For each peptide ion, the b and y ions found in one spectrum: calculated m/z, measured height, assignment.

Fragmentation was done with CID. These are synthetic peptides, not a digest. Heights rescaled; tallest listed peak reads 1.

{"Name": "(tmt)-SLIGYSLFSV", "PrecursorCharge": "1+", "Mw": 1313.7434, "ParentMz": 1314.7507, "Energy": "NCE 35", "peakList": {"430.286": [0.110, "b2"],"543.370": [0.240, "b3"],"600.392": [0.210, "b4"],"763.455": [0.390, "b5"],"850.487": [0.470, "b6"],"885.472": [0.010, "y8"],"963.571": [0.540, "b7"],"998.556": [0.010, "y9"],"1110.640": [1.000, "b8"],"1197.672": [0.530, "b9"]}}

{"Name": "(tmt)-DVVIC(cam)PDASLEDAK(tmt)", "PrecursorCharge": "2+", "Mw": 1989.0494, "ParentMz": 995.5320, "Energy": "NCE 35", "peakList": {"345.197": [0.205, "b1"],"376.276": [0.282, "y1"],"444.266": [0.282, "b2"],"447.313": [0.718, "y2"],"543.334": [0.513, "b3"],"562.340": [0.179, "y3"],"656.418": [0.410, "b4"],"691.382": [0.077, "y4"],"724.369": [0.051, "y11++"],"773.903": [0.103, "y12++"],"804.466": [0.154, "y5"],"816.449": [0.359, "b5"],"823.437": [0.051, "y13++"],"891.498": [0.103, "y6"],"913.501": [0.026, "b6"],"962.536": [1.000, "y7"],"1028.528": [0.333, "b7"],"1077.562": [0.103, "y8"],"1099.566": [0.051, "b8"],"1174.615": [0.795, "y9"],"1186.598": [0.077, "b9"],"1299.682": [0.051, "b10"],"1334.646": [0.667, "y10"],"1428.724": [0.205, "b11"],"1447.730": [0.359, "y11"],"1543.751": [0.872, "b12"],"1546.798": [0.205, "y12"],"1614.788": [0.128, "b13"],"1645.867": [0.103, "y13"]}}

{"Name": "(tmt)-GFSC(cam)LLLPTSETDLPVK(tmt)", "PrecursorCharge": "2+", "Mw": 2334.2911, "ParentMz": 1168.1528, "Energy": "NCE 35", "peakList": {"376.276": [0.080, "y1"],"434.260": [0.010, "b2"],"475.344": [0.020, "y2"],"521.292": [0.010, "b3"],"572.397": [0.280, "y3"],"681.323": [0.060, "b4"],"685.481": [0.390, "y4"],"794.407": [0.200, "b5"],"800.508": [0.030, "y5"],"901.556": [0.080, "y6"],"907.491": [0.560, "b6"],"908.010": [0.090, "y14++"],"951.526": [0.020, "y15++"],"1020.575": [1.000, "b7"],"1030.598": [0.030, "y7"],"1117.628": [0.140, "y8"],"1218.675": [0.070, "y9"],"1305.707": [0.010, "b10"],"1315.731": [0.920, "y10"],"1428.815": [0.190, "y11"],"1434.750": [0.050, "b11"],"1535.798": [0.020, "b12"],"1541.899": [0.080, "y12"],"1650.825": [0.340, "b13"],"1654.983": [0.030, "y13"],"1763.909": [0.180, "b14"],"1815.014": [0.010, "y14"],"1902.046": [0.010, "y15"],"1960.030": [0.060, "b16"]}}

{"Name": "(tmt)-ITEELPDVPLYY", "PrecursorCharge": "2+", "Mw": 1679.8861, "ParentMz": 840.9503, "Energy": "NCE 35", "peakList": {"345.145": [0.090, "y2"],"555.281": [0.690, "y4"],"654.350": [0.010, "y5"],"702.387": [0.010, "b4"],"815.471": [0.190, "b5"],"866.429": [0.170, "y7"],"979.513": [0.010, "y8"],"1027.551": [0.020, "b7"],"1108.556": [0.010, "y9"],"1126.619": [1.000, "b8"],"1336.756": [0.080, "b10"]}}

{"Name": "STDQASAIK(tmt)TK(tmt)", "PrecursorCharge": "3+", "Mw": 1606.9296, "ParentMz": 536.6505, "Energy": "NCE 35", "peakList": {"189.087": [0.040, "b2"],"304.114": [0.030, "b3"],"376.276": [0.210, "y1"],"417.794": [0.760, "y3++"],"432.173": [0.090, "b4"],"474.336": [1.000, "y4++"],"477.323": [0.410, "y2"],"503.210": [0.350, "b5"],"509.855": [0.450, "y5++"],"553.371": [0.880, "y6++"],"566.314": [0.290, "b9++"],"588.889": [0.680, "y7++"],"590.242": [0.080, "b6"],"616.838": [0.180, "b10++"],"652.919": [0.210, "y8++"],"661.279": [0.120, "b7"],"710.432": [0.410, "y9++"],"774.363": [0.140, "b8"]}}